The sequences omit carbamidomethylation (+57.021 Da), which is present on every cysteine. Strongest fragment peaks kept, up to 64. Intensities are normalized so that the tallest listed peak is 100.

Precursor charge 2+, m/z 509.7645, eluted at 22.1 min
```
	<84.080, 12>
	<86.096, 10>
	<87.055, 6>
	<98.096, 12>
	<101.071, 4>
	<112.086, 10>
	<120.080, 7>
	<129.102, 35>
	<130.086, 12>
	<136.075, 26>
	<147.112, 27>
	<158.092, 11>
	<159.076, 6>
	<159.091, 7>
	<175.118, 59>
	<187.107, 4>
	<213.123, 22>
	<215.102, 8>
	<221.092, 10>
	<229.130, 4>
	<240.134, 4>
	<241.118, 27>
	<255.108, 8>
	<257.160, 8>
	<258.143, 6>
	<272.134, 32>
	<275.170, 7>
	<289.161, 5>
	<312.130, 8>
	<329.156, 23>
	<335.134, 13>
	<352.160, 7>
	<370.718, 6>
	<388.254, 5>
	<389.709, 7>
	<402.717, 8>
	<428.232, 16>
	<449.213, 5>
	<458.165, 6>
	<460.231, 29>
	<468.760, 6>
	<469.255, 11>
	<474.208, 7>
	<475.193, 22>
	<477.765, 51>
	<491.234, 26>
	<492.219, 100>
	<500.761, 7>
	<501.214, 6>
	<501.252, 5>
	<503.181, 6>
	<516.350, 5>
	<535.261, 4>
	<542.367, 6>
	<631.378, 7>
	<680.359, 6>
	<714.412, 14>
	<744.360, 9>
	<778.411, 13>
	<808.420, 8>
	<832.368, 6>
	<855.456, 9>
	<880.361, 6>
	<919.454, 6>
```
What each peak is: none made
Proposed sequence: no reliable match

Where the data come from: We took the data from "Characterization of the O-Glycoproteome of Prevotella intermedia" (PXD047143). The sample analysed here came from Prevotella intermedia ATCC 25611 = DSM 20706. Conditions of this sample: strain: ATCC 25611. enzyme=trypsin. The peptides were measured on Orbitrap Fusion Lumos.